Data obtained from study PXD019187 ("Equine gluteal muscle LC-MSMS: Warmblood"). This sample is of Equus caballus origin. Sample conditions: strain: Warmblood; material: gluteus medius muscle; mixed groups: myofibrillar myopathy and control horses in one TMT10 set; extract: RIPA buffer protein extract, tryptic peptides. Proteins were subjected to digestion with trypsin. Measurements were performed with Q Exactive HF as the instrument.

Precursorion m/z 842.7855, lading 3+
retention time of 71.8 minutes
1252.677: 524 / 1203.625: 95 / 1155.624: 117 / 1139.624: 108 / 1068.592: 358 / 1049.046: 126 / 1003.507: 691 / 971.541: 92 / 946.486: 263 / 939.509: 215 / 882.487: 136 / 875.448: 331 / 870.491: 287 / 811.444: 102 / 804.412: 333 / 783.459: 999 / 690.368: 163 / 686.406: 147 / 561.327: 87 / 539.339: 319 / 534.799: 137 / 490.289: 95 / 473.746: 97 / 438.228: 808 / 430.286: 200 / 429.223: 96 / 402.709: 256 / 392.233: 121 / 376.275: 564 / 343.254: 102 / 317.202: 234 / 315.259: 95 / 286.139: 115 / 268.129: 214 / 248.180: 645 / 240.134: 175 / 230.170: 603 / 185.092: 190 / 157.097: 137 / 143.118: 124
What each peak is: {"y1 +K[TMT6plex]": 376.275, "y2 +Y": 539.339, "y3 +F": 686.406, "y4 +P": 783.459, "y4++": 392.233, "y5 +S": 870.491, "y6 +T": 971.541, "y7 +P": 1068.592, "y7++": 534.799, "y8 +S": 1155.624, "y9 +P": 1252.677, "b1 +[TMT6plex]-I": 343.254, "b2 +M[Oxidation]": 490.289, "b3 +A": 561.327, "b4 +E": 690.368, "b5 +N": 804.412, "b6 +A": 875.448, "b7 +A": 946.486, "b8 +G": 1003.507, "b10 +IS": 1203.625, "b7-CH4SO": 882.487, "b8-CH4SO": 939.509, "b10-CH4SO": 1139.624, "a1": 315.259, "int. PS-CO": 157.097, "int. PS": 185.092, "int. SPT-H2O": 268.129, "int. SPT": 286.139, "intact tag": 230.170}
Suggested sequence: [TMT6plex]-IM[Oxidation]AENAAGISAPSPTSPFYK[TMT6plex], 0.99
Mods: a TMT 6/10/11-plex tag on the N-terminus, oxidation on M2 and a TMT 6/10/11-plex tag on K20
Molecular formula: C108[13C]8H182N24[15N]2O34S
Calculated monoisotopic mass: 2525.3242 Da
Error: +4.2 ppm
Bonds covered: 18 of 19
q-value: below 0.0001
Neutral mass: 2525.335 Da
Stretches of unproven order: I9-S10